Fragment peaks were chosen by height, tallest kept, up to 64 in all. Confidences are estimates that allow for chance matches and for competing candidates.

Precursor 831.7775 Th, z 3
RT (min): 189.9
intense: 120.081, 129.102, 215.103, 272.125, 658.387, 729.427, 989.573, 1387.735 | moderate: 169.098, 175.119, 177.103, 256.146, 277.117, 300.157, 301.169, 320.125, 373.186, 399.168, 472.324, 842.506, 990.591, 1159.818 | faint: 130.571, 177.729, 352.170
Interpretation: VDGFFEIGLKPWDFLAGELIAR
Estimated confidence: very likely
Close rivals: none close
Elemental formula: C120H177N27O31
Explained intensity: 70%
Cleavages seen: 9 of 21
Protein match: Inositol-1-monophosphatase (suhB, B4EZV1)
Fragment ions: 120.081 imm(F); 175.119 y_1; 215.103 b_2; 272.125 b_3; 277.117 int. FE; 300.157 int. EIG; 320.125 int. DGF; 399.168 int. PWD; 472.324 y_4; 658.387 y_6; 729.427 y_7; 842.506 y_8; 989.573 y_9; 1387.735 y_12

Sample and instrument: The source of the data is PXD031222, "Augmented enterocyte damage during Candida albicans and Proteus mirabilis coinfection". The study's record names Candida albicans and Proteus mirabilis HI4320. Sample conditions: strain: HI4320; medium: KBM cell culture medium; treatment: none (unconditioned medium); time: 5 h. Proteins were proteolysed with trypsin. Spectra were acquired on Q Exactive HF.